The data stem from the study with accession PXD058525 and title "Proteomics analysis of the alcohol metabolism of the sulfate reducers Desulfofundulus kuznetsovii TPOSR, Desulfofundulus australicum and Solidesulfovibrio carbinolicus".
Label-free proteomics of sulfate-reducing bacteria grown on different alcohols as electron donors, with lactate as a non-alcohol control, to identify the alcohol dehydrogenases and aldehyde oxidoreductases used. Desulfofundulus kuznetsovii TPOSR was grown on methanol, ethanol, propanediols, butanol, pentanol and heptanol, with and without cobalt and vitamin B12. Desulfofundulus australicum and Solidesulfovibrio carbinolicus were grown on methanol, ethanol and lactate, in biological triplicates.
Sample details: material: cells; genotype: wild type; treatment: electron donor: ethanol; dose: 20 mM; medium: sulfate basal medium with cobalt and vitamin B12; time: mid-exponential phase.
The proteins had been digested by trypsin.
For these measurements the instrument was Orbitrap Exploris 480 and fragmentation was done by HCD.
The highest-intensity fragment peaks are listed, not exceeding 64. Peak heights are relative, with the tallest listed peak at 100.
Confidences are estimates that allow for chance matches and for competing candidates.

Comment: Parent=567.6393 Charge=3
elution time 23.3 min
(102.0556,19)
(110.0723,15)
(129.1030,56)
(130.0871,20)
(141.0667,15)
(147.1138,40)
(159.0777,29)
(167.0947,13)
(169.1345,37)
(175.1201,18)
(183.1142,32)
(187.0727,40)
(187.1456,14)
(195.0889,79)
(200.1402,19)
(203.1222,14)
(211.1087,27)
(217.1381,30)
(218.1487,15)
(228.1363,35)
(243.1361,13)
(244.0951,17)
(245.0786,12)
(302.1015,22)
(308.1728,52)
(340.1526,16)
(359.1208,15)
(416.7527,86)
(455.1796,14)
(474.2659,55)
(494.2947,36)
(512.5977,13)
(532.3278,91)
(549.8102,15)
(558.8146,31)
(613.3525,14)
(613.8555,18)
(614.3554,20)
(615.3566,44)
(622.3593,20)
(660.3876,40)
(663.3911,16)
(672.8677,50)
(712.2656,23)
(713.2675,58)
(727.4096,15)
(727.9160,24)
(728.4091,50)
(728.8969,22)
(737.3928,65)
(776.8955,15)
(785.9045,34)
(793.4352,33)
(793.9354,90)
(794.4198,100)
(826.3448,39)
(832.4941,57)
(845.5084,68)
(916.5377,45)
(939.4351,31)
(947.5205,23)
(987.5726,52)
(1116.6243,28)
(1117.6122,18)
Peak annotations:
y1: 175.1201
y4: 532.3278
y5: 660.3876
y7: 845.5084
y8: 916.5377
y9: 987.5726
y9(2+): 494.2947
y10: 1116.6243
y10(2+): 558.8146
y11(2+): 615.3566
y12(2+): 672.8677
y13(2+): 737.3928
y14(2+): 794.4198
b2: 228.1363
y10-18(2+): 549.8102
y14-17(2+): 785.9045
b2-17: 211.1087
b3-17: 340.1526
b4-17: 455.1796
a2: 200.1402
int(NED): 359.1208
imm. E: 102.0556
Assignment: LNEDLEAAGKQPIFR
ID confidence: 99%
Mass error: +4.0 ppm
Order not shown by the fragments: G9-K10, P12-F14